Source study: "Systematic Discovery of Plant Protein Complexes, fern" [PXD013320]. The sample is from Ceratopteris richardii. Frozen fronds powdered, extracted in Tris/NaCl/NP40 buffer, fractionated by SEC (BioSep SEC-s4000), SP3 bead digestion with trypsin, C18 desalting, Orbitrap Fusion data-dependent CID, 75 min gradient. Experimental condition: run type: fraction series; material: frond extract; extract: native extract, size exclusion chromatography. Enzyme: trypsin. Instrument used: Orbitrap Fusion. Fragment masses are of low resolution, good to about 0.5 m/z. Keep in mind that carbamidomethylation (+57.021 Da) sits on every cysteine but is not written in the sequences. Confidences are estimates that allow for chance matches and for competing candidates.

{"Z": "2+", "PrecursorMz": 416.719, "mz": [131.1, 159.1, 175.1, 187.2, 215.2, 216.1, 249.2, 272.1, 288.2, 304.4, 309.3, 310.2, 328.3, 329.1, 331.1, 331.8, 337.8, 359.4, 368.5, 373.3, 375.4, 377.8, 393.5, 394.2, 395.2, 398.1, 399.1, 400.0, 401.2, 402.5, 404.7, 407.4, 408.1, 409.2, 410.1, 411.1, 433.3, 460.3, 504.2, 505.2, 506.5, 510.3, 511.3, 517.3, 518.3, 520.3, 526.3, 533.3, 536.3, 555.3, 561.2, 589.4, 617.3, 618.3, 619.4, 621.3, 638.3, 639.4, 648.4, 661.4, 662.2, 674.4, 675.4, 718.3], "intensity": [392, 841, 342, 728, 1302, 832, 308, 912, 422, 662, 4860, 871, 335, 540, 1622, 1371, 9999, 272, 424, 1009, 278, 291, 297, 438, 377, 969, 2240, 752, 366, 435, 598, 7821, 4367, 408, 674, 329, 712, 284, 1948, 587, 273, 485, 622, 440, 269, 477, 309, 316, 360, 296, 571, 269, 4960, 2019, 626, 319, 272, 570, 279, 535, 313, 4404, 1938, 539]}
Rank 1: SAGPFTPR
Conf.: high
PTMs: none
Molecular formula: C37H57N11O11
Calculated monoisotopic mass: 831.4239 Da
Intensity explained: 57%
Bonds covered: 6 of 7
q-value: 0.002
Observed mass: 831.423 Da
Assignments:
175.1: y1
272.1: y2
520.3: y4
617.3: y5
309.3: y5²⁺
674.4: y6
337.8: y6²⁺
159.1: b2
216.1: b3
460.3: b5
561.2: b6
131.1: a2
373.3: y3 or y7²⁺
407.4: precursor-H2O²⁺
618.3: y5 iso1
675.4: y6 iso1